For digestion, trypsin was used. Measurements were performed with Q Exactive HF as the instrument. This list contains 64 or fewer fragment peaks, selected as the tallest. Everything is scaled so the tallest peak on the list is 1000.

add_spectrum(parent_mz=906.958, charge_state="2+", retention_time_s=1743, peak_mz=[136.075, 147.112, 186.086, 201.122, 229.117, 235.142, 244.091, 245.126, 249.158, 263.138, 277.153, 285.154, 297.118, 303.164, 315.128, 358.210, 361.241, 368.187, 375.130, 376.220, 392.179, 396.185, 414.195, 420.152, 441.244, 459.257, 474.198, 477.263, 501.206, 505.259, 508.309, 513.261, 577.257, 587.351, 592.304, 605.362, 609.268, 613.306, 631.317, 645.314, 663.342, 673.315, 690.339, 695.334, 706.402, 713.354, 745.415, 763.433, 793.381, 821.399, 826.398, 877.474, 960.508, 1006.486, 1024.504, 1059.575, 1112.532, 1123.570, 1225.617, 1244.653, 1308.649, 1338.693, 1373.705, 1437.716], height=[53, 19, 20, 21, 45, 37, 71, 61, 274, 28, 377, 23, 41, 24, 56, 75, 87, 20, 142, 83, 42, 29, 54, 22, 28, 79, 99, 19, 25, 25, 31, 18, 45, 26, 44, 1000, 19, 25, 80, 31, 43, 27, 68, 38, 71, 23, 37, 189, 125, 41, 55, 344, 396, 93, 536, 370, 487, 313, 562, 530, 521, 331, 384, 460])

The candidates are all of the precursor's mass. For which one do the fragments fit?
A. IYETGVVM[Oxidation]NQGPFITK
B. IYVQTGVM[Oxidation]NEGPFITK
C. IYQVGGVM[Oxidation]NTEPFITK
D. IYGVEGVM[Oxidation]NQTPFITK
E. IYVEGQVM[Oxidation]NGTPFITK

Best fit: E
The b and y ions that match come to 6 for A, 7 for B, 5 for C, 6 for D and 14 for E.

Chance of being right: 99%
Fragment matches:
* 136.08 = Y immonium
* 147.11 = y_1
* 186.09 = int. GQ
* 201.12 = int. VE-CO
* 229.12 = int. VE
* 235.14 = int. YV-CO
* 245.13 = int. PF
* 249.16 = a_2
* 263.14 = int. YV
* 277.15 = b_2
* 285.15 = int. GQV
* 297.12 = int. EGQ-H2O
* 315.13 = int. EGQ
* 358.21 = b_3-H2O
* 361.24 = y_3
* 376.22 = b_3
* 392.18 = int. YVE
* 414.20 = int. VEGQ
* 420.15 = int. M[Oxidation]NGT
* 459.26 = int. TPFI
* 477.26 = a_4
* 505.26 = b_4
* 508.31 = y_4
* 587.35 = y_5-H2O
* 605.36 = y_5
* 673.32 = b_6-NH3
* 690.34 = b_6
* 706.40 = y_6
* 745.42 = y_7-H2O
* 763.43 = y_7
* 877.47 = y_8
* 960.51 = y_9-CH4SO
* 1006.49 = y_9-H2O
* 1024.50 = y_9
* 1059.58 = y_10-CH4SO
* 1123.57 = y_10
* 1244.65 = y_12-CH4SO
* 1308.65 = y_12